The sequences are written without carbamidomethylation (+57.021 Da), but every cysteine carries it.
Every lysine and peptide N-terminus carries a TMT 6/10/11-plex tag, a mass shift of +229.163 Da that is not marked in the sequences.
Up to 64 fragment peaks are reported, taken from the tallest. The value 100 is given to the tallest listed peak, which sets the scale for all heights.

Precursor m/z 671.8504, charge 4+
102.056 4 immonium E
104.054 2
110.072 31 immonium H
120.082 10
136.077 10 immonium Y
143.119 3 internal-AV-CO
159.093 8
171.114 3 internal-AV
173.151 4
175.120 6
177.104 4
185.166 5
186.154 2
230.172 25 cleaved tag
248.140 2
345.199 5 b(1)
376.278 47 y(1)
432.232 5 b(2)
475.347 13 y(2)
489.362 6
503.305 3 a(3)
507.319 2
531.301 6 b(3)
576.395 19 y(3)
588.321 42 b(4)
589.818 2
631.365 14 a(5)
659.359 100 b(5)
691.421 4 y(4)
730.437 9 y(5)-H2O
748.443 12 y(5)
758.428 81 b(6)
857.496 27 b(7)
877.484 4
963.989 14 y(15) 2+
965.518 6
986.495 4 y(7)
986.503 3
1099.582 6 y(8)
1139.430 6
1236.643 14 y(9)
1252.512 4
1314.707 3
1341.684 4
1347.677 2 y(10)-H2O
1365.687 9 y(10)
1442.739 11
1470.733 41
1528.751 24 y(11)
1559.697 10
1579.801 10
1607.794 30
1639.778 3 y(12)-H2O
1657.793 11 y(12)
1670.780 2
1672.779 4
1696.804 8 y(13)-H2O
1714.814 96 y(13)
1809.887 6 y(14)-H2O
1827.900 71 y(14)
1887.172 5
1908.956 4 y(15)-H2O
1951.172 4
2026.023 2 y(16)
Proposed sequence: DSVGAVVLGEYEHISEGDTVK and a sodium ion in place of a proton (+21.982 Da), position not fixed by the fragments, probability 90%
Source protein: ATP synthase subunit alpha (atpA, Q0K5M5) | Location: 69-89 | Protein's organism: Cupriavidus necator | Observed mass: 2683.372 Da

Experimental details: Origin (species): Cupriavidus necator H16. Sample conditions: strain: H16; material: cells. Proteins were proteolysed with trypsin. Spectrometer: Q Exactive. Charge deconvolution was applied to those fragments whose charge was readable.